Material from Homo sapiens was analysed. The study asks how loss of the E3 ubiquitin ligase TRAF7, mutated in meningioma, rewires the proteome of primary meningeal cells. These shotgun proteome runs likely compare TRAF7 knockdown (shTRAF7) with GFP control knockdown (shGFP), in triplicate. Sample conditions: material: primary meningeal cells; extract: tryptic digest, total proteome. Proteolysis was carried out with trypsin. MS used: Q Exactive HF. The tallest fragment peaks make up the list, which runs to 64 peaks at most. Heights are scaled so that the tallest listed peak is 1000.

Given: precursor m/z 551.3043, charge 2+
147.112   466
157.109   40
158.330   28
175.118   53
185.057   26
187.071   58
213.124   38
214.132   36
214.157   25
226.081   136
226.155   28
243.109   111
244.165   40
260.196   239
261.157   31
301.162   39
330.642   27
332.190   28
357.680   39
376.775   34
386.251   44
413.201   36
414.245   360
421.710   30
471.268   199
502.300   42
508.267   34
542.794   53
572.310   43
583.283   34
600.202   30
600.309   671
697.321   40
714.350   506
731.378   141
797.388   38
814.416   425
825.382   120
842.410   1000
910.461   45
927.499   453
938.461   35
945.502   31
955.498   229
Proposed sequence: RGSIGENQIK
Reliability: 0.99
Calculated mass: 1100.5938 Da | Bond coverage: 9 of 9 | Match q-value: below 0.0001 | Source protein: Isoform 4 of Caldesmon (CALD1, Q05682-4) | Species: Homo sapiens
Matched peaks: 842.410: b8, 600.309: b6, 714.350: b7, 147.112: y1, 927.499: y9-18, 814.416: a8, 414.245: b4, 260.196: y2, 955.498: b9, 471.268: b5, 825.382: b8-17, 243.109: internal NQ, 187.071: internal GE, 542.794: precursor-17^2, 386.251: a4, 502.300: y4, 697.321: b7-17, 301.162: b3, 357.680: b7^2, 413.201: b8-17^2, 214.132: b2, 938.461: b9-17, 583.283: b6-17, 945.502: y9, 421.710: b8^2